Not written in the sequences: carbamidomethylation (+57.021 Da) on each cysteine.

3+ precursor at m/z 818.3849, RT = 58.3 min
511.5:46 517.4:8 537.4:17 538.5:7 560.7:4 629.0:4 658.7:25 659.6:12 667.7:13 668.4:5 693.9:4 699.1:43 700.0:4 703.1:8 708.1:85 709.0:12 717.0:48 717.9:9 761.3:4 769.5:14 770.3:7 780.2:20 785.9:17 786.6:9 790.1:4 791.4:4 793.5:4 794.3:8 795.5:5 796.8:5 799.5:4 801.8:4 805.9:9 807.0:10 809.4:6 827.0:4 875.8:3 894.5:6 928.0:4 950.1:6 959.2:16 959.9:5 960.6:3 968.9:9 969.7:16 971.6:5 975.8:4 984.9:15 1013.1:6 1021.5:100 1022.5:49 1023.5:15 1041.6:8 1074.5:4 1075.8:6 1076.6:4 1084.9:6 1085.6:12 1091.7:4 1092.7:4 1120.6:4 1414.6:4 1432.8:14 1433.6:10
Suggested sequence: RSDSAPPS(+79.97)PVSATVPEEEPPAPR
How sure: likely
Alternatives: RSDS(+79.97)APPSPVSATVPEEEPPAPR [long shot]
Precursor neutral mass: 2452.133 Da
Identified fragments (first sequence):
ion	m/z
y9	1021.5
b14-H2O^2+	708.1
y9 13C	1022.5
b14^2+	717.0
y9^2+	511.5
b13-H2O^2+ or b13-NH3^2+	658.7
prec-H3PO4^3+	785.9
y5	537.4
b18^2+	959.2
b14	1432.8
b13^2+ or b14-H3PO4^2+	667.7
b14 13C	1433.6
y18^2+	968.9
b5	517.4
y5 13C	538.5
b17^2+	894.5
b10	1074.5
y10	1120.6

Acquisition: Sample organism: Mus musculus. The study asks how aging changes the heart proteome and phosphoproteome in mice, and whether the mitochondria-targeted peptide elamipretide (SS-31) reverses these changes. Hearts from young mice, old mice, and old mice treated with elamipretide for 8 weeks were analysed by label-free shotgun proteomics. Experimental condition: material: heart; extract: phosphopeptide enrichment (Fe-IMAC); method: LTQ Orbitrap Velos, CID ion trap MS/MS. Digestion: trypsin. Method used for fragmentation: CID. Fragment masses are of low resolution, good to about 0.5 m/z.